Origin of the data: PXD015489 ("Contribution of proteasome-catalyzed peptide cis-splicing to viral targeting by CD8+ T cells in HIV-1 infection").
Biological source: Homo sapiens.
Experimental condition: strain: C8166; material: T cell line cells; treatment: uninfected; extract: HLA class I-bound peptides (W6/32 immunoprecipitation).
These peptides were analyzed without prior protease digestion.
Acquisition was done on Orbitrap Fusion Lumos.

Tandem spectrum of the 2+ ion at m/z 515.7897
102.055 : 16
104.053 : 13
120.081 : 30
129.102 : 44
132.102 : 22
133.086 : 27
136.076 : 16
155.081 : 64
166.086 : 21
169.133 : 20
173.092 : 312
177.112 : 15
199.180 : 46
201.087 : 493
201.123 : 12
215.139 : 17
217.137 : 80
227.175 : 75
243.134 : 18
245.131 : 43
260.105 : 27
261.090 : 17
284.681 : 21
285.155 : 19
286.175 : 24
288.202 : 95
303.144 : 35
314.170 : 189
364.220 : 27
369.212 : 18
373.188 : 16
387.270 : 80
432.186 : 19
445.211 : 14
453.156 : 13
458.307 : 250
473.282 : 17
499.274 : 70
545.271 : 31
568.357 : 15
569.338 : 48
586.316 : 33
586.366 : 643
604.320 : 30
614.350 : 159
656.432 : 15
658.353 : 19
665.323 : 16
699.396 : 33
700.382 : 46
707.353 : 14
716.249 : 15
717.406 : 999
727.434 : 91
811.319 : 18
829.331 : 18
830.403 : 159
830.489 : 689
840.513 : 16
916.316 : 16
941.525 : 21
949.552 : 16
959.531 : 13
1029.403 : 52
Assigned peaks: 102.055 (immonium E) | 104.053 (immonium M) | 132.102 (y1) | 173.092 (a2) | 201.087 (b2) | 215.139 (int. EI-CO) | 217.137 (int. IM-CO) | 243.134 (int. EI) | 245.131 (int. IM) | 260.105 (int. MQ) | 286.175 (a3) | 288.202 (y2) | 314.170 (b3) | 373.188 (int. IMQ) | 387.270 (y3) | 445.211 (b4) | 458.307 (y4) | 569.338 (y5-NH3) | 586.366 (y5) | 700.382 (y6-NH3) | 717.406 (y6) | 830.489 (y7) | 941.525 (y8-H2O) | 959.531 (y8)
Proposed sequence: AEIMQAVRL
Reliability: confident
Elemental formula: C44H79N13O13S; Matched intensity: 75%; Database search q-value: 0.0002; Protein match: BTB/POZ domain-containing protein 9 (BTBD9, Q96Q07); Precursor neutral mass: 1029.565 Da
Looks chimeric with: AEGDLIEHF [z=2] - 166.086 (y1) | 303.144 (y2) | 432.186 (y3) | 545.271 (y4) | 658.353 (y5) | 830.403 (y7)